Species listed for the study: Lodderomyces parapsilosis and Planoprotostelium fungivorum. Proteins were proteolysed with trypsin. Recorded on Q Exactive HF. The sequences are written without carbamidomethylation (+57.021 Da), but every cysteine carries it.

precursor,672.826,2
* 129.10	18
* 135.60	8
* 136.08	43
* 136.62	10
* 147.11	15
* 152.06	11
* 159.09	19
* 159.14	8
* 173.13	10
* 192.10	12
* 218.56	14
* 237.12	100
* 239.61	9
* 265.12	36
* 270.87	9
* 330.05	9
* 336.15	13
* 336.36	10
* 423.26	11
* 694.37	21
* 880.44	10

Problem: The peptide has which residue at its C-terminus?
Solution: K, that is, lysine.

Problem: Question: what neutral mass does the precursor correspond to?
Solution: Mass (neutral) 1343.637 Da, computed as (m/z − 1.00728) × 2.

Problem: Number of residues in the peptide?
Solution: 11 residues long.

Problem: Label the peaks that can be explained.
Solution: 147.11 = y1; 423.26 = y3; 694.37 = y6; 880.44 = y7; 265.12 = b2; 336.15 = b3; 129.10 = y1-H2O; 237.12 = a2; 136.08 = Imm-Y; 159.09 = Imm-W

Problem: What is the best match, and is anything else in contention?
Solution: TYAEWGVDYLK
Match confidence: 99%

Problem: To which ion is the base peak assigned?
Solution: That peak, m/z 237.12, is a2: the first 2 residues (TY), charge 1+, minus CO.